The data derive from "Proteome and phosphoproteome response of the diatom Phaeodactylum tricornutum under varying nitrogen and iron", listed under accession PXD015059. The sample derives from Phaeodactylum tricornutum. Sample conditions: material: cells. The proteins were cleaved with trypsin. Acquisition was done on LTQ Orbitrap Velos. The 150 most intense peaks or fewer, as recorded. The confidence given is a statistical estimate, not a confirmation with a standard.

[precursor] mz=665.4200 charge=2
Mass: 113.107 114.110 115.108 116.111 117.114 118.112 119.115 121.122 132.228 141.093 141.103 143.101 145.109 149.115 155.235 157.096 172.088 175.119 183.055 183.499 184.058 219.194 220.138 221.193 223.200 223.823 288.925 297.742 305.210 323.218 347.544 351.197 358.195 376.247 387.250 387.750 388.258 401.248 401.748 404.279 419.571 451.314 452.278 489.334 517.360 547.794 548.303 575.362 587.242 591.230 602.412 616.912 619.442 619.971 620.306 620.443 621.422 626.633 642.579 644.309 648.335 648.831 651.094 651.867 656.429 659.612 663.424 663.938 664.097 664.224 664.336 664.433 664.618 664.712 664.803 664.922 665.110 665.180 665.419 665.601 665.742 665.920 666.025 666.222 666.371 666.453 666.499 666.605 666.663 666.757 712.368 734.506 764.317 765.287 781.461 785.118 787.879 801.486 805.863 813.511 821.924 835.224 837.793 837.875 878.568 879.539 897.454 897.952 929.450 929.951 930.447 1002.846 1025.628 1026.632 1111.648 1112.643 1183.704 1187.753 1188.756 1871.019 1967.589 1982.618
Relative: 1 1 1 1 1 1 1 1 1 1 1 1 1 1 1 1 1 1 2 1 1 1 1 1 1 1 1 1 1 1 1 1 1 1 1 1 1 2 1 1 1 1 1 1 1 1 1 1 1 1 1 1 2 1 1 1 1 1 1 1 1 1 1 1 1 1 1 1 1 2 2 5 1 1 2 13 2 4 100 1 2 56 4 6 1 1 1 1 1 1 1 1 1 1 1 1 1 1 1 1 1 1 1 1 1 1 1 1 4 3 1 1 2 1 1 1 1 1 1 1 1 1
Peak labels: 113.11 is tag reporter | 114.11 is tag reporter | 115.11 is tag reporter | 116.11 is tag reporter | 117.11 is tag reporter | 118.11 is tag reporter | 119.12 is tag reporter | 121.12 is tag reporter | 305.21 is cleaved tag | 451.31 is y1 | 452.28 is b1 | 621.42 is y3 | 665.42 is precursor++ | 665.92 is precursor++ 13C | 734.51 is y4 | 878.57 is y6 | 879.54 is b6
Suggested sequence: (itraq8)-FGSIGLK(itraq8)
Reliability: 0.80